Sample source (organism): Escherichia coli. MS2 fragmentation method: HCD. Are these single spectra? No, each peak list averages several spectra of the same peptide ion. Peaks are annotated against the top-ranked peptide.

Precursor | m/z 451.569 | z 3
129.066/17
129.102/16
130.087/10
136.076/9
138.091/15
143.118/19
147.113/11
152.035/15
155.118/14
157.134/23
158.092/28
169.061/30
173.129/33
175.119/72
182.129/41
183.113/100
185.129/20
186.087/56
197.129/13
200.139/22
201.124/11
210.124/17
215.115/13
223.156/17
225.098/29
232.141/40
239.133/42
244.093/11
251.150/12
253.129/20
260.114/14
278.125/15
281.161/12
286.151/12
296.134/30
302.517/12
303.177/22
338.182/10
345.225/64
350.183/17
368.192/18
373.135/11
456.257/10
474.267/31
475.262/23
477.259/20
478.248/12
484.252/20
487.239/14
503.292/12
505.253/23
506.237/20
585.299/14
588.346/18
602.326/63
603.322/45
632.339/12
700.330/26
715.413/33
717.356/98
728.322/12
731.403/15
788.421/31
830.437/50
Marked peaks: 175.119 is y(1), 232.141 is y(2), 345.225 is y(3), 474.267 is y(4), 717.356 is y(6), 830.437 is y(7), 484.252 is y(8)++, 158.092 is y(1)-NH3, 215.115 is y(2)-NH3, 456.257 is y(4)-H2O, 585.299 is y(5)-H2O, 700.330 is y(6)-NH3, 210.124 is b(2)-H2O, 281.161 is b(3)-H2O, 368.192 is b(4)-H2O, 505.253 is b(5)-H2O, 506.237 is b(5)-NH3, 253.129 is b(5)-H2O++, 200.139 is a(2), 223.156 is int(HI-CO), 225.098 is int(SH), 244.093 is int(NE), 251.150 is int(HI), 278.125 is int(ASH-H2O), 296.134 is int(ASH), 338.182 is int(SHI), 373.135 is int(NEE)
Hits:
1. QVASHINEEIGR - near certain
Chemical formula: C56H93N19O20
Share of listed intensity explained: 45%
Backbone bonds with an ion: 7 of 11